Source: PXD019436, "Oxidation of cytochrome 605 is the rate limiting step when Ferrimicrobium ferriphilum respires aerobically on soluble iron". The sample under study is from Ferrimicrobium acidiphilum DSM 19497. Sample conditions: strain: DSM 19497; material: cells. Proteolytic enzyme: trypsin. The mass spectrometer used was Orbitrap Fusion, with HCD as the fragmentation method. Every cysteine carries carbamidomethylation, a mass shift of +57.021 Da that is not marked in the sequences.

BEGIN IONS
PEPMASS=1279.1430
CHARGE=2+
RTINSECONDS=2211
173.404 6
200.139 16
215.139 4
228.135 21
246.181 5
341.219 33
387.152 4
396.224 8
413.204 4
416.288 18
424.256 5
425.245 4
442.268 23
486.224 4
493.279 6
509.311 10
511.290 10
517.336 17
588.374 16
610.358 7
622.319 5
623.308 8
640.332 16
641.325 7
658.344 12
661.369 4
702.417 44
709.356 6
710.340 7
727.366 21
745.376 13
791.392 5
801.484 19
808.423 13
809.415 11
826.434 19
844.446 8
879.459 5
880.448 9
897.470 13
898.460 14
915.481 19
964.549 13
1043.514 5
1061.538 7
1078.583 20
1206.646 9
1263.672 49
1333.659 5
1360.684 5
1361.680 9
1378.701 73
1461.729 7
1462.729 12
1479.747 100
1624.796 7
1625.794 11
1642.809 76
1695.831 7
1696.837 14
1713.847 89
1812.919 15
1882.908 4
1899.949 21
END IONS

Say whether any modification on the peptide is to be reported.
Yes, specifically deamidation on N12.

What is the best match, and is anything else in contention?
NLLTSESVAYTN[Deamidated]GQNYVNATGLVK
ID confidence: 0.99

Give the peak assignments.
  1479.747 y14
  1713.847 y16
  1642.809 y15
  1378.701 y13
  1263.672 y12
  702.417 y7
  341.219 b3
  442.268 b4
  228.135 b2
  1899.949 y18
  727.366 b7-H2O
  1078.583 y10
  915.481 b9
  826.434 b8-H2O
  801.484 y8
  416.288 y4
  517.336 y5
  200.139 a2
  588.374 y6
  640.332 b6-H2O
  1812.919 y17
  898.460 b9-NH3
  1696.837 y16-NH3
  964.549 y9
  745.376 b7
  897.470 b9-H2O
  1462.729 y14-NH3
  658.344 b6
  1625.794 y15-NH3
  511.290 b5-H2O
  1361.680 y13-NH3
  1206.646 y11
  844.446 b8
  1695.831 y16-H2O
  1624.796 y15-H2O
  1461.729 y14-H2O
  246.181 y2
  424.256 b4-H2O
  1360.684 y13-H2O
  1882.908 y18-NH3
  215.139 int LT
  425.245 b4-NH3

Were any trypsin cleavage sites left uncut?
Count: 0.

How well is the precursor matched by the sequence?
theoretical_mz=1279.1427; error=+0.3 ppm.